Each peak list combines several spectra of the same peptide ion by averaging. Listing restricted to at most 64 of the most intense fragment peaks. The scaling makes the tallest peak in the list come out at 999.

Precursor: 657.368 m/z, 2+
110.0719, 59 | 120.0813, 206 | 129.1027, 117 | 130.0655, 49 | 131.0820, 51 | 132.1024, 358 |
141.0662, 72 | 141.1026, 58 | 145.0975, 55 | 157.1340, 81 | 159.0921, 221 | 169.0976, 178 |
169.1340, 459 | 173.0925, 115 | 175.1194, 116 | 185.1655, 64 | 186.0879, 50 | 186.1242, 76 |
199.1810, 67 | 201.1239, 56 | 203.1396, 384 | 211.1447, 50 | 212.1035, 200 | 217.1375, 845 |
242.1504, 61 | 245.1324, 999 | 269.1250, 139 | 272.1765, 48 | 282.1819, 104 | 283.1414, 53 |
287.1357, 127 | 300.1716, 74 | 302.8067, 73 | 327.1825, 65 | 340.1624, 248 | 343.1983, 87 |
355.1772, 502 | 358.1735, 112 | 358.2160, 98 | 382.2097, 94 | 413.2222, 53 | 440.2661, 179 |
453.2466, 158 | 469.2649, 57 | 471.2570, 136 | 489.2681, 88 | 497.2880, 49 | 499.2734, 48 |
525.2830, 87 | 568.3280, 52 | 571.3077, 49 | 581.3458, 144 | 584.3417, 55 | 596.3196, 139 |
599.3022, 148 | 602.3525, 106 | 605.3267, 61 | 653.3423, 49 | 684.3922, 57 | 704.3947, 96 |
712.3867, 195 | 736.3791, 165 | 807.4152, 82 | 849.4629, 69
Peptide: LMLPAWLGAGTAL (confidence 99%)
Chemical formula: C62H100N14O15S
Calculated monoisotopic mass: 1312.7213 Da
Explained intensity: 52%
Order taken from the database: L1-M2, P4-W6, G8-T11
Marked peaks:
132.1024,y1
159.0921,imm. W
186.0879,int GAG
203.1396,y2
217.1375,a2
242.1504,int LGA
245.1324,b2
282.1819,int LPA
287.1357,int GAGT
343.1983,y4-H2O
355.1772,int PAW
358.2160,b3
413.2222,int MLPA
471.2570,y6-H2O
489.2681,y6
525.2830,int PAWLG
584.3417,y7-H2O
596.3196,int PAWLGA
602.3525,y7
684.3922,a6
712.3867,b6

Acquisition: The origin of the sample is Escherichia coli. Fragmented using HCD.